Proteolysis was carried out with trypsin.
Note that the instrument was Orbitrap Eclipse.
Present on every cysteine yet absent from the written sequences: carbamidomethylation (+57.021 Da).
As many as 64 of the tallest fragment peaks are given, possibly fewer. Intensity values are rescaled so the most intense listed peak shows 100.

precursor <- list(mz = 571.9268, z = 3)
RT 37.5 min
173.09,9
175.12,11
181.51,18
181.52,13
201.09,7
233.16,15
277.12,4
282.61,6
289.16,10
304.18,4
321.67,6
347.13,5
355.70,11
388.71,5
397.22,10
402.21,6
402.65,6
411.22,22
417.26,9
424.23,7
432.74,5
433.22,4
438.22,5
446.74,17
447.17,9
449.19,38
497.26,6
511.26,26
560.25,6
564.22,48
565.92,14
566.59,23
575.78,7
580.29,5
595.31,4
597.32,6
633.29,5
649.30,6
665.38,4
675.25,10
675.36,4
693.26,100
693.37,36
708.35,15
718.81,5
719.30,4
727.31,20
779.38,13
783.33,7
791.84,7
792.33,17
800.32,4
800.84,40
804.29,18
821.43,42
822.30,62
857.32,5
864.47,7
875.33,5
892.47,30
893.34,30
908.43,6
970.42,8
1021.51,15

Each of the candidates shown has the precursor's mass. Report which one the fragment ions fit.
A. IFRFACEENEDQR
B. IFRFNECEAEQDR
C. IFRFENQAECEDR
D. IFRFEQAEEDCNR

Final answer: D, IFRFEQAEEDCNR.

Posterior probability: 0.99
What each peak is: {"175.12": "y1 +R", "289.16": "y2 +N", "449.19": "y3 +C", "564.22": "y4 +D", "282.61": "y4++", "693.26": "y5 +E", "347.13": "y5++", "822.30": "y6 +E", "893.34": "y7 +A", "447.17": "y7++", "727.31": "y11++", "800.84": "y12++ +F", "417.26": "b3 +IFR", "693.37": "b5 +FE", "821.43": "b6 +Q", "411.22": "b6++", "892.47": "b7 +A", "446.74": "b7++", "1021.51": "b8 +E", "511.26": "b8++", "575.78": "b9++ +E", "633.29": "b10++ +D", "675.25": "y5-H2O", "804.29": "y6-H2O", "402.65": "y6-H2O++", "875.33": "y7-H2O", "791.84": "y12-H2O++", "792.33": "y12-NH3++", "675.36": "b5-H2O", "402.21": "b6-H2O++", "438.22": "b7-NH3++", "233.16": "a2", "665.38": "a5", "864.47": "a7", "565.92": "parent-H2O+++", "173.09": "internal AE-CO", "201.09": "internal AE", "277.12": "internal FE", "304.18": "internal FR", "433.22": "internal RFE", "580.29": "internal FRFE"}